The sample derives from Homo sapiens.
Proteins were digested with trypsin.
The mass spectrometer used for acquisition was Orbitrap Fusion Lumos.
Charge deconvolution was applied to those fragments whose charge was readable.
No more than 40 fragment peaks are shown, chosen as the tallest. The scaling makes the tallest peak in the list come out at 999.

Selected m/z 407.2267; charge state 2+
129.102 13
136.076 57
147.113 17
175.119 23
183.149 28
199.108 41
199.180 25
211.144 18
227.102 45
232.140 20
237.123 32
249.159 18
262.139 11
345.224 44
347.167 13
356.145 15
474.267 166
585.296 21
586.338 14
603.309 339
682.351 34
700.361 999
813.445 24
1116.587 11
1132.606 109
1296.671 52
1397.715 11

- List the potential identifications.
  LPEELGR
Estimated probability: 98%

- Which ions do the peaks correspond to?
  700.361 = y6 | 603.309 = y5 | 474.267 = y4 | 227.102 = int(PE) | 345.224 = y3 | 199.108 = int(PE-CO) | 682.351 = y6-H2O | 183.149 = a2 | 813.445 = precursor | 175.119 = y1 | 585.296 = y5-H2O | 232.140 = y2 | 211.144 = b2 | 356.145 = int(PEE)

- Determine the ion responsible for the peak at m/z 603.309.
  The signal at m/z 603.309 is annotated y5: the last 5 residues (EELGR), charge 1+.

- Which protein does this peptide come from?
  Non-lysosomal glucosylceramidase (GBA2, Q9HCG7), residues 502 to 508; number of other genes with the same peptide: 2.